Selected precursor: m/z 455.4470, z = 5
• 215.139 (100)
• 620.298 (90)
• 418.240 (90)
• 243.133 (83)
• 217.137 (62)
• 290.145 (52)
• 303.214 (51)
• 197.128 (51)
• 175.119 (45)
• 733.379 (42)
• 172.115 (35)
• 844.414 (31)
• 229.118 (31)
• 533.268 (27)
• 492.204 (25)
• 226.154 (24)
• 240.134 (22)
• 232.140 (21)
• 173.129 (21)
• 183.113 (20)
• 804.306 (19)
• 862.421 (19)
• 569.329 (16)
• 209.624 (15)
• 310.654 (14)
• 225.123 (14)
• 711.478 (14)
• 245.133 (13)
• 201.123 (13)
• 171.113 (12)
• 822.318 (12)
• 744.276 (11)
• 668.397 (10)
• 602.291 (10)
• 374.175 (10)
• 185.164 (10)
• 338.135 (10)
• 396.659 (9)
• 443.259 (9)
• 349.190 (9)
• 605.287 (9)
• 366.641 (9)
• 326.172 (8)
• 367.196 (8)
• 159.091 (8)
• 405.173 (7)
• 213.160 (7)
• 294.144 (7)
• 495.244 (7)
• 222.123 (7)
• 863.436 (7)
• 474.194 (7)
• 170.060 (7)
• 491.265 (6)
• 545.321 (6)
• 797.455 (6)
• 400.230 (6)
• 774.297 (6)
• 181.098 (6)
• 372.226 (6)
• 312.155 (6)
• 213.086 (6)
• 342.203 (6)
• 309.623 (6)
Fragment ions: y3++ (209.624) | a2 (217.137) | b2 (245.133) | y2 (303.214) | y5++ (310.654) | internal VEI (342.203) | y6++ (367.196) | b3 (374.175) | y3-H2O (400.230) | y3 (418.240) | internal SDDR (474.194) | y4 (533.268) | internal PKIET (569.329) | y5-H2O (602.291) | y5 (620.298) | internal PKIETV (668.397) | y6 (733.379) | y7-H2O (844.414) | y7 (862.421)
Possible peptides:
  MIEIEKPKIETVEISDDRK (confidence 0.90)
Modifications: none; Elemental formula: C98H169N25O34S; Calculated mass: 2272.1984 Da; Error: +0.1 ppm; Backbone bonds with an ion: 8 of 18; Taxon: Priestia megaterium

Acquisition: Origin (species): Priestia megaterium NBRC 15308 = ATCC 14581. Protease for the digest: trypsin. The measurements were made on Q Exactive.